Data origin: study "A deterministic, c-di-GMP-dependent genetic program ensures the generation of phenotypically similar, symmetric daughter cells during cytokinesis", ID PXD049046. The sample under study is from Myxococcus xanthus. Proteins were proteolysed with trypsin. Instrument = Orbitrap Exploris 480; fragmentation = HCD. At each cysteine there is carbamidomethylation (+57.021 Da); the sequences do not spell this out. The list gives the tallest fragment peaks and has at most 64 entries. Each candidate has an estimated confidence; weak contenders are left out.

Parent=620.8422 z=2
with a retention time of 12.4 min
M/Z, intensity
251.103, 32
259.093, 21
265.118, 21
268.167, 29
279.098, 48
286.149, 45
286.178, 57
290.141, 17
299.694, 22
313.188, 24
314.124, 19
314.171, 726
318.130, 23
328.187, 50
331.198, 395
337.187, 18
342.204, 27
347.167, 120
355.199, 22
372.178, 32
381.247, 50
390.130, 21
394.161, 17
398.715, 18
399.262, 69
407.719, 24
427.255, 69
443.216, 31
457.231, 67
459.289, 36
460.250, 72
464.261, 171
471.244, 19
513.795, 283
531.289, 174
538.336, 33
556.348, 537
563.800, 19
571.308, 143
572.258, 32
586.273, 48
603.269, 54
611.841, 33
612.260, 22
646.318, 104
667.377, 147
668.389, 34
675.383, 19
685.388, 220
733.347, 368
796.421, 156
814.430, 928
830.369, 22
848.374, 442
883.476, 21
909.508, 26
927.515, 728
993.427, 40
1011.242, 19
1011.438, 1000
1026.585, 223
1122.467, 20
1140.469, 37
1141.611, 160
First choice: VDVIEEPKPSK
Confidence: high
Alternatives: none close
Calculated monoisotopic mass: 1239.6711 Da
Precursor error: -1.0 ppm
Bond coverage: 8 of 10
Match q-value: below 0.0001
Protein match: Large ribosomal subunit protein bL19 (rplS, Q1D6I1)
Protein positions: 111-121
Organism: Myxococcus xanthus
Measured neutral mass: 1239.670 Da
Order not fixed by the main ion series: P9-K11
Matched peaks:
- int EE, 259.09
- a3, 286.18
- y3-H2O, 313.19
- b3, 314.17
- int DVI, 328.19
- y3, 331.20
- int EPK-H2O, 337.19
- int VIE, 342.20
- int EPK, 355.20
- int IEE, 372.18
- y7-H2O^2+, 398.72
- a4, 399.26
- y7^2+, 407.72
- b4, 427.26
- int DVIE, 457.23
- y4, 459.29
- y8^2+, 464.26
- int VIEE, 471.24
- y9^2+, 513.80
- y5-H2O, 538.34
- y5, 556.35
- y10^2+, 571.31
- prec-H2O^2+, 611.84
- y6-H2O, 667.38
- y6, 685.39
- y7-H2O, 796.42
- y7, 814.43
- y8-H2O, 909.51
- y8, 927.52
- y9, 1026.59
- y10, 1141.61